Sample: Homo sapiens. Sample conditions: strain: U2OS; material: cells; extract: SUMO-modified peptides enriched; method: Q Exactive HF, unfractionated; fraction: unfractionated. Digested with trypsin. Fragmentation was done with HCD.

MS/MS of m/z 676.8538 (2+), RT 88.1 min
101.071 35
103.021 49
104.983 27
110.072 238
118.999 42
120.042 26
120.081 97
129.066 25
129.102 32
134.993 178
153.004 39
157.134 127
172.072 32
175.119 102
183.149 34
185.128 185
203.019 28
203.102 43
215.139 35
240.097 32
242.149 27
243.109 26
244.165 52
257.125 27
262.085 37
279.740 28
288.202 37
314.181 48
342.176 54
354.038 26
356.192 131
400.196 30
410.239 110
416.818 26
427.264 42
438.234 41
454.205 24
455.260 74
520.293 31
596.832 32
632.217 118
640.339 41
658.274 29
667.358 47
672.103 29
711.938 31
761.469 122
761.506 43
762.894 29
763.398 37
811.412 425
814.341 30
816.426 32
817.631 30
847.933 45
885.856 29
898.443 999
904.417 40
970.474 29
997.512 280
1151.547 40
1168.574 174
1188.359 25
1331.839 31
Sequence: LAGNVSGSFTLMR
ID confidence: 99%
Monoisotopic mass: 1351.6918 Da
Error: +0.9 ppm
Explained intensity: 60%
Protein: Hepatocyte nuclear factor 6 (ONECUT1, Q9UBC0)
Position in protein: 141-153
Measured neutral mass: 1351.693 Da
Order taken from the database: L1-A2, G7-S8, T10-M12
Ions assigned:
101.071  int. AG-28
120.081  immonium F
129.066  int. AG
157.134  a2
172.072  int. GN
175.119  y1
185.128  b2
215.139  int. TL
242.149  b3
243.109  int. AGN
342.176  int. AGNV
356.192  b4
427.264  a5
438.234  b5-17
455.260  b5
520.293  y4
667.358  y5
811.412  y7
898.443  y8
997.512  y9
1151.547  y11-17
1168.574  y11